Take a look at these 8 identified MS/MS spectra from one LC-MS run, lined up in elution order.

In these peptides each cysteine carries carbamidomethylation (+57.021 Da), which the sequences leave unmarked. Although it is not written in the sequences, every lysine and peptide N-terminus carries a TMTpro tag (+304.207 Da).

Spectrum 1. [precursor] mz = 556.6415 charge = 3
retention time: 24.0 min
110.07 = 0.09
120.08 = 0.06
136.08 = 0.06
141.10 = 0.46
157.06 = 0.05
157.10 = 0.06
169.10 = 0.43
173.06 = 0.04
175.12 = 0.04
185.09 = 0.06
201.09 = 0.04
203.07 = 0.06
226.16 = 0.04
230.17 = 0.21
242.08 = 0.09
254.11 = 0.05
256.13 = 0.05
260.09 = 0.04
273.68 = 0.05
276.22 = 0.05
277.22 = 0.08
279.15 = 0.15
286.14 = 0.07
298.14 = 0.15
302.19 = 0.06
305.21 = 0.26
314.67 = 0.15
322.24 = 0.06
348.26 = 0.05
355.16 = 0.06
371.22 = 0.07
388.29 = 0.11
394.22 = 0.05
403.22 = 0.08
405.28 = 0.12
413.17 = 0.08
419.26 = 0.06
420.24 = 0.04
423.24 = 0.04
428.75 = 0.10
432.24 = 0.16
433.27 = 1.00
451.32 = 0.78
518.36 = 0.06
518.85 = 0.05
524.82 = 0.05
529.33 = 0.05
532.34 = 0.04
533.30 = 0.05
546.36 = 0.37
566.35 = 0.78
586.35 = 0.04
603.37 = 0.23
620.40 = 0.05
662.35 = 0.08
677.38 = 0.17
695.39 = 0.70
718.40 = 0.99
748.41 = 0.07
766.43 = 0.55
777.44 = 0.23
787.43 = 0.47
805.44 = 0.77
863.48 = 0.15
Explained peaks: {"y1 +K": 451.32, "y1 2+": 226.16, "y2 +D": 566.35, "y3 +E": 695.39, "y4 +A": 766.43, "y5 +P": 863.48, "y5 2+": 432.24, "b1 +Q": 433.27, "b2 +L": 546.36, "b3 +G": 603.37, "b4 +D": 718.40, "b5 +S": 805.44, "y3-H2O": 677.38, "y4-H2O": 748.41, "y5-H2O 2+": 423.24, "b2-NH3": 529.33, "b3-NH3": 586.35, "b5-H2O": 787.43, "a1": 405.28, "a2": 518.36, "a5": 777.44, "internal PA-CO": 141.10, "internal SP-CO": 157.10, "internal PA": 169.10, "internal GD": 173.06, "internal SP": 185.09, "internal AE": 201.09, "internal DS": 203.07, "internal GDS-H2O": 242.08, "internal SPA": 256.13, "internal GDS": 260.09, "internal LGD": 286.14, "internal PAE": 298.14, "internal PAED": 413.17, "intact tag": 305.21}
What it could be:
  QLGDSPAEDK, very strong
Chemical formula: C59[13C]14H120N14[15N]4O25 | Calculated monoisotopic mass: 1666.9023 Da | Intensity explained: 82% | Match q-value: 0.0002 | Taxon: Homo sapiens | Precursor neutral mass: 1666.903 Da

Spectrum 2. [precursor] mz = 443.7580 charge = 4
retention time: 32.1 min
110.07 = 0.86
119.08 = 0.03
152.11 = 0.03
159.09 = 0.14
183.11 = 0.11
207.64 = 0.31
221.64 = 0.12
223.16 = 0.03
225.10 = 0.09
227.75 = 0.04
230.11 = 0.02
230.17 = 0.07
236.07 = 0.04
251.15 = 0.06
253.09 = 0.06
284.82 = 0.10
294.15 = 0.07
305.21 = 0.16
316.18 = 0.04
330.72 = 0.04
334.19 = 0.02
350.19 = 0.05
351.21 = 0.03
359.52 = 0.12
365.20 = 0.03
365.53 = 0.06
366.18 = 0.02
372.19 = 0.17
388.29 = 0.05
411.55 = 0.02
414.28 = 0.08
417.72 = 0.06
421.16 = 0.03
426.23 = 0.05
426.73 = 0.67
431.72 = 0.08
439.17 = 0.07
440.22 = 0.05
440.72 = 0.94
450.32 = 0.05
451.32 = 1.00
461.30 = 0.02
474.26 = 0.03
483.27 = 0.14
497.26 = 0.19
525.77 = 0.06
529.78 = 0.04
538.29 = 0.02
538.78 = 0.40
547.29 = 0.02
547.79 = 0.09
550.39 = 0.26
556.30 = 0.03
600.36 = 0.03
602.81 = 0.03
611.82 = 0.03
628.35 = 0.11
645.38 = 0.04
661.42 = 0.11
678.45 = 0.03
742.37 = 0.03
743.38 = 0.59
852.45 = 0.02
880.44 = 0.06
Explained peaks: {"y1 +K": 451.32, "y2 +V": 550.39, "y3 +Q": 678.45, "b1 2+ +H": 221.64, "b2 +W": 628.35, "b3 +D": 743.38, "b3 2+": 372.19, "b4 +H": 880.44, "b4 2+": 440.72, "b4 3+": 294.15, "b5 2+ +L": 497.26, "b6 2+ +T": 547.79, "b6 3+": 365.53, "b7 2+ +Q": 611.82, "y3-NH3": 661.42, "b4-H2O 2+": 431.72, "b6-H2O 2+": 538.78, "b7-H2O 2+": 602.81, "a1": 414.28, "a2": 600.36, "a4": 852.45, "internal HL-CO": 223.16, "internal DH-CO": 225.10, "internal TQ": 230.11, "internal HL": 251.15, "internal DH": 253.09, "internal DHL": 366.18, "internal WDH": 439.17, "imm(H)": 110.07, "imm(W)": 159.09, "intact tag": 305.21}
What it could be:
  HWDHLTQVK, very strong
Chemical formula: C69[13C]14H128N18[15N]4O20 | Calculated monoisotopic mass: 1771.0026 Da | Intensity explained: 70% | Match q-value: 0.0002 | Taxon: Homo sapiens | Precursor neutral mass: 1771.003 Da

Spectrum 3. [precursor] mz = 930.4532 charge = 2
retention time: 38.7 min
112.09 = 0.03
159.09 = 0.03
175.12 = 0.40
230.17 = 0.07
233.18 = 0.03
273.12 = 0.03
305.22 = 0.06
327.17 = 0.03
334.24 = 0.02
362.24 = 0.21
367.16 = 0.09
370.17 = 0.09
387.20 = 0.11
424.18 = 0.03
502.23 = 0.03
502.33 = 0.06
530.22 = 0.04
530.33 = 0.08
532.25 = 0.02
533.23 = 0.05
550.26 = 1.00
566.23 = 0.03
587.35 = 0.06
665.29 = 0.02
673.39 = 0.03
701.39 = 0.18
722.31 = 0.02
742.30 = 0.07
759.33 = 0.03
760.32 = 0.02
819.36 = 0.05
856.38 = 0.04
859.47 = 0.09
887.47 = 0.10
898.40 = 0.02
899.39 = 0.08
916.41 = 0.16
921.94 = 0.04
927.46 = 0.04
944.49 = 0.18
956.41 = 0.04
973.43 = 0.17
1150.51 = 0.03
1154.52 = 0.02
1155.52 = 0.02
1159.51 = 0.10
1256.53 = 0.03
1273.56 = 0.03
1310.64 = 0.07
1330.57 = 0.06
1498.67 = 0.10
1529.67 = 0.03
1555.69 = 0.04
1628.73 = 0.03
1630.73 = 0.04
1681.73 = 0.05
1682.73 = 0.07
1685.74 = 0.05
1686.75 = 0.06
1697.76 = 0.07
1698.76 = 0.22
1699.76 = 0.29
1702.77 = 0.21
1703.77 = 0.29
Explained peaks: {"y1 +R": 175.12, "y3 +PD": 387.20, "y4 +Y": 550.26, "y5 +D": 665.29, "y6 +G": 722.31, "y7 +P": 819.36, "y8 +P": 916.41, "y9 +G": 973.43, "y10 +W": 1159.51, "y11 +N": 1273.56, "y12 +G": 1330.57, "y14 +PA": 1498.67, "b1 +G": 362.24, "b3 +PA": 530.33, "b4 +G": 587.35, "b5 +N": 701.39, "b6 +W": 887.47, "b7 +G": 944.49, "b11": 1310.64, "y2-NH3": 273.12, "y3-NH3": 370.17, "y4-H2O": 532.25, "y4-NH3": 533.23, "y8-H2O": 898.40, "y8-NH3": 899.39, "y9-NH3": 956.41, "y11-NH3": 1256.53, "b7-NH3": 927.46, "a1": 334.24, "a3": 502.33, "a5": 673.39, "a6": 859.47, "precursor-NH3 2+": 921.94, "internal PPGD": 367.16, "internal PPGDY": 530.22, "imm(R-NH3)": 112.09, "imm(W)": 159.09, "intact tag": 305.22}
What it could be:
  GPAGNWGPPGDYPDR, very strong
Chemical formula: C77[13C]7H119N21[15N]2O25 | Calculated monoisotopic mass: 1858.8923 Da | Intensity explained: 68% | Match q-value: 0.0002 | Taxon: Homo sapiens | Precursor neutral mass: 1858.892 Da

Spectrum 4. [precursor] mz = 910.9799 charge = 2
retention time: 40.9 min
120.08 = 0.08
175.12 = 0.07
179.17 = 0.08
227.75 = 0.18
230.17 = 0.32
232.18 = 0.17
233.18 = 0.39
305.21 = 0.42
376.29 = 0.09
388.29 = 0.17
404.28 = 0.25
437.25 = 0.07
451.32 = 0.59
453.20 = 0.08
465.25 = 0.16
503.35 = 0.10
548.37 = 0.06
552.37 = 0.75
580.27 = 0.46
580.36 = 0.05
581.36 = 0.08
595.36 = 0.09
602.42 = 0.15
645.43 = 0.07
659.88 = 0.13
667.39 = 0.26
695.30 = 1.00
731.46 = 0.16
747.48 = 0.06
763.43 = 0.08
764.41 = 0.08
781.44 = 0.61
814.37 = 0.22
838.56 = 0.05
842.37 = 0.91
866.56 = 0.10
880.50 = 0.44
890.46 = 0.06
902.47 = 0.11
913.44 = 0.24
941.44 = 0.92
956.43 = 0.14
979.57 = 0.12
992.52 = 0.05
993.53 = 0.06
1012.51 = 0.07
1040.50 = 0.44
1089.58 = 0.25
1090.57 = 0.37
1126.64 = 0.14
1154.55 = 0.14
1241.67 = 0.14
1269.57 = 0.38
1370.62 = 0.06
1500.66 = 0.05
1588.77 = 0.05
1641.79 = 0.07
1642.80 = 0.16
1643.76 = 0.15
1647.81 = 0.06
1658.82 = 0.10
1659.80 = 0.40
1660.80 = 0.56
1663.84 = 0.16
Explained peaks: {"y1 +K": 451.32, "y2 +T": 552.37, "y3 +D": 667.39, "y4 +N": 781.44, "y5 +V": 880.50, "y6 +V": 979.57, "y7 +F": 1126.64, "y8 +D": 1241.67, "b1 +C": 465.25, "b2 +D": 580.27, "b3 +D": 695.30, "b4 +F": 842.37, "b5 +V": 941.44, "b6 +V": 1040.50, "b7 +N": 1154.55, "b8 +D": 1269.57, "b9 +T": 1370.62, "y4-H2O": 763.43, "y4-NH3": 764.41, "a1": 437.25, "a4": 814.37, "a5": 913.44, "a6": 1012.51, "imm(F)": 120.08, "intact tag": 305.21}
What it could be:
  CDDFVVNDTK, strong
Chemical formula: C66[13C]14H127N15[15N]4O26S | Calculated monoisotopic mass: 1819.9271 Da | Intensity explained: 61% | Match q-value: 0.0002 | Taxon: Homo sapiens | Precursor neutral mass: 1819.945 Da

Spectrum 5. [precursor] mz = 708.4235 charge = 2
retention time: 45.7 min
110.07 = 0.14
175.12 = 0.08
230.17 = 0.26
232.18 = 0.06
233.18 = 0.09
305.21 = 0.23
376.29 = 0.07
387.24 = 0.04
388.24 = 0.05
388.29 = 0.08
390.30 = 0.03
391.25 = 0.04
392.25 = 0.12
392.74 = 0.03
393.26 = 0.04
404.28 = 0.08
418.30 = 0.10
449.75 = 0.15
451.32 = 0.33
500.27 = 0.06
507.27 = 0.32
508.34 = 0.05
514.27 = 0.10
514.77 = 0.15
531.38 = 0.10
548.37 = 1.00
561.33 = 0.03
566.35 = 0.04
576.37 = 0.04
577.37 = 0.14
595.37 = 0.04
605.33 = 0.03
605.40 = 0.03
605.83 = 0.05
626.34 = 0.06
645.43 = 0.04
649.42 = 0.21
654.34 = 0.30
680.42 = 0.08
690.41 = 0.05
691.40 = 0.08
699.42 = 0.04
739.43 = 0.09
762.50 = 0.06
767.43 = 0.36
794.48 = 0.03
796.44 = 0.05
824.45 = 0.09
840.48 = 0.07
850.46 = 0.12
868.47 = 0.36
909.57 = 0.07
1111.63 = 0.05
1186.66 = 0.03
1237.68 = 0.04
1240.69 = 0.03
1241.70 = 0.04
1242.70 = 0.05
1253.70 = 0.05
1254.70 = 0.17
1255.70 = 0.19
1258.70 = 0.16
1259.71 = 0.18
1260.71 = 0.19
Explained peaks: {"y1 +K": 451.32, "y2 +P": 548.37, "y3 +T": 649.42, "y4 +L": 762.50, "y5 +F": 909.57, "b1 +S": 392.25, "b2 +D": 507.27, "b3 +F": 654.34, "b4 +L": 767.43, "b5 +T": 868.47, "b5-H2O": 850.46, "a3": 626.34, "a4": 739.43, "a5": 840.48, "precursor-H2O 2+": 699.42, "intact tag": 305.21}
What it could be:
  SDFLTPK, very strong
Chemical formula: C53[13C]14H108N10[15N]4O18 | Calculated monoisotopic mass: 1414.8317 Da | Intensity explained: 49% | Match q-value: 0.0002 | Taxon: Homo sapiens | Precursor neutral mass: 1414.832 Da

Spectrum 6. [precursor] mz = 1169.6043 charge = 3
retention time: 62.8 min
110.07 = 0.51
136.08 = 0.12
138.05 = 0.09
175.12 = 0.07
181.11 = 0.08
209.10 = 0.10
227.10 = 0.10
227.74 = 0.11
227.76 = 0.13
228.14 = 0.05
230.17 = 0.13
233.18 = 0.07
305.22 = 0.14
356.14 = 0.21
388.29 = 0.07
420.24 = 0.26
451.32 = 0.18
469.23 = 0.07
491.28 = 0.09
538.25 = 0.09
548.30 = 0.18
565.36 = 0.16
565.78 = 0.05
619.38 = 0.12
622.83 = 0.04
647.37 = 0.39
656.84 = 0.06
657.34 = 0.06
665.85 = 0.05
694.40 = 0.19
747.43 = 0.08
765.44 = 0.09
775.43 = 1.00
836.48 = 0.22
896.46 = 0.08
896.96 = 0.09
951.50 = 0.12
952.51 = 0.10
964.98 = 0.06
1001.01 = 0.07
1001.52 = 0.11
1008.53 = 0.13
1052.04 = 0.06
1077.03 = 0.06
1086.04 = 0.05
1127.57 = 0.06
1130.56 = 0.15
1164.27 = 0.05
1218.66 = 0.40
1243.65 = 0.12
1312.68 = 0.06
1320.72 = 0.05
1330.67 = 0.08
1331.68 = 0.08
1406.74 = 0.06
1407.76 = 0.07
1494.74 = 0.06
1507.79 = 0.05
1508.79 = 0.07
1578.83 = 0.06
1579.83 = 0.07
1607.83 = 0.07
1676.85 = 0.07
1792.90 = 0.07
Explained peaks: {"y1 +K": 451.32, "y2 +N": 565.36, "y3 +E": 694.40, "y4 +A": 765.44, "y5 +A": 836.48, "y7 +GD": 1008.53, "y9 +PL": 1218.66, "y11 +ST": 1406.74, "y12 +T": 1507.79, "y13 +A": 1578.83, "b1 +D": 420.24, "b2 +A": 491.28, "b3 +G": 548.30, "b4 +V": 647.37, "b5 +Q": 775.43, "b7 +PE": 1001.52, "b8 +E": 1130.56, "b9 +I": 1243.65, "b10 +S": 1330.67, "b15 2+": 964.98, "y4-H2O": 747.43, "b10-H2O": 1312.68, "b18-NH3 2+": 1086.04, "a4": 619.38, "internal AH-CO": 181.11, "internal AH": 209.10, "internal PE": 227.10, "internal VQ": 228.14, "internal PEE": 356.14, "internal PEEI": 469.23, "imm(H)": 110.07, "imm(Y)": 136.08, "intact tag": 305.22, "b10 isotope": 1331.68, "y12 isotope": 1508.79, "y13 isotope": 1579.83}
What it could be:
  DAGVQPEEISYINAHATSTPLGDAAENK, very strong
Chemical formula: C139[13C]14H242N36[15N]4O53 | Calculated monoisotopic mass: 3505.7822 Da | Intensity explained: 74% | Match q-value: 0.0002 | Taxon: Homo sapiens | Precursor neutral mass: 3505.791 Da

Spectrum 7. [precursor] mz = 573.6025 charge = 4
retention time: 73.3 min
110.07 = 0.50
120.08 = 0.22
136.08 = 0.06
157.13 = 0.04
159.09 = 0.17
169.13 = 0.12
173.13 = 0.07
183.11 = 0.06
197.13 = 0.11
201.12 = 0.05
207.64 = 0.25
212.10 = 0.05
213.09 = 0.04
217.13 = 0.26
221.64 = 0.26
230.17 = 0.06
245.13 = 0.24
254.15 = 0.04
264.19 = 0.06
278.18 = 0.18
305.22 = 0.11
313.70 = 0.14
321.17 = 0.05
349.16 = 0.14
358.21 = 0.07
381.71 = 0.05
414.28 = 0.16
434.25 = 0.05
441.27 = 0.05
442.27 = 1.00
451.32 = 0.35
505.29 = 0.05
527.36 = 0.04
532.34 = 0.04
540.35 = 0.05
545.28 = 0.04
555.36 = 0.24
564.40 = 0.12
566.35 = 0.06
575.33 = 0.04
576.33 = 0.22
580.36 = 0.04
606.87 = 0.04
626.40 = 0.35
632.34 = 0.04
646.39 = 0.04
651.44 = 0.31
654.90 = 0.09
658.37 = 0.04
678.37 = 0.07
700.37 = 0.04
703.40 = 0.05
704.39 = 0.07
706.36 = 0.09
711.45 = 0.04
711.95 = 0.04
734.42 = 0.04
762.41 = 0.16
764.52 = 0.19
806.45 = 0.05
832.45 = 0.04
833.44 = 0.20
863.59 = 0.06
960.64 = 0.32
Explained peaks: {"y1 +K": 451.32, "y2 +L": 564.40, "y3 +S": 651.44, "y4 +I": 764.52, "y5 +V": 863.59, "y6 +P": 960.64, "y9 2+ +PNH": 654.90, "y10 2+ +L": 711.45, "b1 +H": 442.27, "b1 2+": 221.64, "b2 +L": 555.36, "b2 2+": 278.18, "b3 +A": 626.40, "b3 2+": 313.70, "y7-H2O 2+": 540.35, "y9-NH3 2+": 646.39, "a1": 414.28, "a2": 527.36, "internal PV-CO": 169.13, "internal IS-CO": 173.13, "internal IS-H2O": 183.11, "internal PV": 197.13, "internal IS": 201.12, "internal PN": 212.10, "internal PF-CO": 217.13, "internal PF": 245.13, "internal PNH": 349.16, "internal PFL": 358.21, "internal PNHPV": 545.28, "internal PNHPVI": 658.37, "internal PFLPNH": 706.36, "imm(H)": 110.07, "imm(F)": 120.08, "intact tag": 305.22, "y10 2+ isotope": 711.95}
What it could be:
  HLAPFLPNHPVISLK, very strong
Chemical formula: C97[13C]14H177N23[15N]4O24 | Calculated monoisotopic mass: 2290.3811 Da | Intensity explained: 74% | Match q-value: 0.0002 | Taxon: Homo sapiens | Precursor neutral mass: 2290.381 Da

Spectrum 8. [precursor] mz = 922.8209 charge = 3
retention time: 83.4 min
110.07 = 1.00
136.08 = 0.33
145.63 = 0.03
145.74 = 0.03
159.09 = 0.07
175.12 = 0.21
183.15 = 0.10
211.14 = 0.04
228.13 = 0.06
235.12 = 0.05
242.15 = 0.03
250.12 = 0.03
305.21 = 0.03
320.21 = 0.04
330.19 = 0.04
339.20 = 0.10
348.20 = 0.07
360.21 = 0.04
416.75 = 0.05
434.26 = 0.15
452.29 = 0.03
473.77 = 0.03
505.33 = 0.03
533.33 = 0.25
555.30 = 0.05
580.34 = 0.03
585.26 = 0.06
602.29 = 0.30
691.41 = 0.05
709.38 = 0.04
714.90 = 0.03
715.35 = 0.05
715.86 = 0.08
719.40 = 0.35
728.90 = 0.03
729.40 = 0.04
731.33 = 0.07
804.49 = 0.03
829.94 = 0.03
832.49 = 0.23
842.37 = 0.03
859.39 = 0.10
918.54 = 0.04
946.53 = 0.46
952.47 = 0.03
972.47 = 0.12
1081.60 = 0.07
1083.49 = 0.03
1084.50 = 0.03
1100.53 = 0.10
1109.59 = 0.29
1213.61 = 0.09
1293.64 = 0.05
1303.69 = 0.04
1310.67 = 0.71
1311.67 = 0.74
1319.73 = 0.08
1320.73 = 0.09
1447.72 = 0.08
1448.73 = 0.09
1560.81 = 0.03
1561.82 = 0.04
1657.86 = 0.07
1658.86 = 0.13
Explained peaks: {"y1 +R": 175.12, "y5": 602.29, "y6 +E": 731.33, "y7 +Q": 859.39, "y8 +L": 972.47, "y9 +Q": 1100.53, "y10 +L": 1213.61, "y11 +P": 1310.67, "y12 +H": 1447.72, "y13 +L": 1560.81, "y14 +P": 1657.86, "b1 +E": 434.26, "b2 +V": 533.33, "b3 +W": 719.40, "b4 +L": 832.49, "b5 +N": 946.53, "b6 +Y": 1109.59, "b8 +PL": 1319.73, "b9 2+ +H": 728.90, "y5-NH3": 585.26, "y7-NH3": 842.37, "y11-NH3": 1293.64, "y12-NH3 2+": 715.86, "a2": 505.33, "a3": 691.41, "a4": 804.49, "a5": 918.54, "a6": 1081.60, "internal PL-CO": 183.15, "internal PL": 211.14, "internal LN": 228.13, "internal HP": 235.12, "internal LQ": 242.15, "internal PLQ": 339.20, "internal PLH": 348.20, "internal PLQL": 452.29, "internal PLQLQ": 580.34, "internal PLQLQE": 709.38, "imm(H)": 110.07, "imm(Y)": 136.08, "imm(W)": 159.09, "intact tag": 305.21, "b9 2+ isotope": 729.40, "y11 isotope": 1311.67, "b8 isotope": 1320.73, "y12 isotope": 1448.73, "y13 isotope": 1561.82, "y14 isotope": 1658.86}
What it could be:
  EVWLNYPLHPLQLQEPNTDR, very strong
Chemical formula: C120[13C]7H193N31[15N]2O36 | Calculated monoisotopic mass: 2765.4462 Da | Intensity explained: 93% | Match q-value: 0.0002 | Taxon: Homo sapiens | Precursor neutral mass: 2765.441 Da

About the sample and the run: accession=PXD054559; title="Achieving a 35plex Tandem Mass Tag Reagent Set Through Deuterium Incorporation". The analysed material came from Homo sapiens. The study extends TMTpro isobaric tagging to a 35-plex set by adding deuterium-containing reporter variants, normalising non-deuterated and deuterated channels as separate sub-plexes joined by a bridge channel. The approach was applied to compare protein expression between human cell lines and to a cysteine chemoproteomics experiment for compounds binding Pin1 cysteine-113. Experimental condition: material: cells. Enzymatic digestion was performed using trypsin. MS/MS fragmentation: HCD.